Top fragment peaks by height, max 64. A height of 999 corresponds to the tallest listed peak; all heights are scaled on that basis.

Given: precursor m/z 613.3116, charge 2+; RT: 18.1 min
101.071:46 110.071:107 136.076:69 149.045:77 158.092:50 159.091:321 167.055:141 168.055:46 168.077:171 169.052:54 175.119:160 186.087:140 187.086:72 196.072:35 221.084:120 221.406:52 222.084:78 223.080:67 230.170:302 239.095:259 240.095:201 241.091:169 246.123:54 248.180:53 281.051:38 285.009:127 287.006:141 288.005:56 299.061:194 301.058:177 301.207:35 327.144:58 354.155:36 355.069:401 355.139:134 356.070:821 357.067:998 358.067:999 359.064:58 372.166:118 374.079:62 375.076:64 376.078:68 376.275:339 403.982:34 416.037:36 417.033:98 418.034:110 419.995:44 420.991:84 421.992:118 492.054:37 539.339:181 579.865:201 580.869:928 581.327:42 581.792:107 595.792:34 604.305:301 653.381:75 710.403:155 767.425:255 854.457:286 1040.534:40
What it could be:
#1 QGWSGGNYK[TMT6plex] | 0.99
Calculated monoisotopic mass: 1224.6090 Da
Intensity explained: 28%
Cleavages seen: 7 of 8
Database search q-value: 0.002
Observed mass: 1224.609 Da
Residues the ladder does not order: Q1-G2
Fragment assignments:
| m/z | ion |
|---|---|
| 376.28 | y1+ |
| 539.34 | y2+ |
| 653.38 | y3+ |
| 710.40 | y4+ |
| 767.43 | y5+ |
| 854.46 | y6+ |
| 1040.53 | y7+ |
| 186.09 | b2+ |
| 372.17 | b3+ |
| 168.08 | b2-H2O+ |
| 354.16 | b3-H2O+ |
| 355.14 | b3-NH3+ |
| 101.07 | a1+ |
| 158.09 | a2+ |
| 604.31 | parent-H2O++ |
| 136.08 | immonium Y |
| 159.09 | immonium W |
| 230.17 | intact tag |

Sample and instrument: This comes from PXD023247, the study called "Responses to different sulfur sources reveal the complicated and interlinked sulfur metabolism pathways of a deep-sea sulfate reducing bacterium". The sample analysed here came from Oceanidesulfovibrio marinus. Experimental condition: run type: fraction series; strain: CS1; material: cells. Peptides were produced with trypsin as the protease. The spectra come from Q Exactive Plus, and fragmentation was by HCD.